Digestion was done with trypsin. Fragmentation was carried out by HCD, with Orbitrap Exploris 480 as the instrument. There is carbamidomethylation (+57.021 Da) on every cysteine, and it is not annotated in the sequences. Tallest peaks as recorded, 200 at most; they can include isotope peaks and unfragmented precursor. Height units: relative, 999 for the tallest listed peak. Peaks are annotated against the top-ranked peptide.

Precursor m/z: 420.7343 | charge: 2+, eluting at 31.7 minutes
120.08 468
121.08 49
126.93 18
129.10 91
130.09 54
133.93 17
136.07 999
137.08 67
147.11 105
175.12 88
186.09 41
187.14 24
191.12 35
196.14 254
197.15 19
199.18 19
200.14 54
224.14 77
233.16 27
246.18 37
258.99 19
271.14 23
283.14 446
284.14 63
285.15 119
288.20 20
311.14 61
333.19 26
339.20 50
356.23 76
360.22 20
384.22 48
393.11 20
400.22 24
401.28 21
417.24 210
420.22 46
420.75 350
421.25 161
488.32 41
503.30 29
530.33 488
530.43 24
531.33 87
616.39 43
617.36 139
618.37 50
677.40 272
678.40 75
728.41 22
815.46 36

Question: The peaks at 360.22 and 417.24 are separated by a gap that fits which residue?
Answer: The gap is 57.02, which matches glycine (G), residue mass 57.02.

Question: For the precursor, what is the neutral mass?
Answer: It is 839.454 Da, since (m/z − 1.00728) × 2 gives that value.

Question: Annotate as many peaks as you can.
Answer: 147.11: y1; 246.18: y2; 360.22: y3; 417.24: y4; 530.33: y5; 677.40: y6; 339.20: y6++; 311.14: b2; 129.10: y1-H2O; 130.09: y1-NH3; 400.22: y4-NH3; 283.14: a2; 285.15: int. LGN; 384.22: int. LGNV; 120.08: immonium F; 136.07: immonium Y; 121.08: immonium F isotope; 137.08: immonium Y isotope; 284.14: a2 isotope; 531.33: y5 isotope; 678.40: y6 isotope

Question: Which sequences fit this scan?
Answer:
- YFLGNVK (prob. 99%)

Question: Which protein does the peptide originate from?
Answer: Choline/carnitine acyltransferase domain-containing protein (cpt-6, Q23066), residues 371 to 377.

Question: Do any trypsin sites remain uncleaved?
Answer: No, none.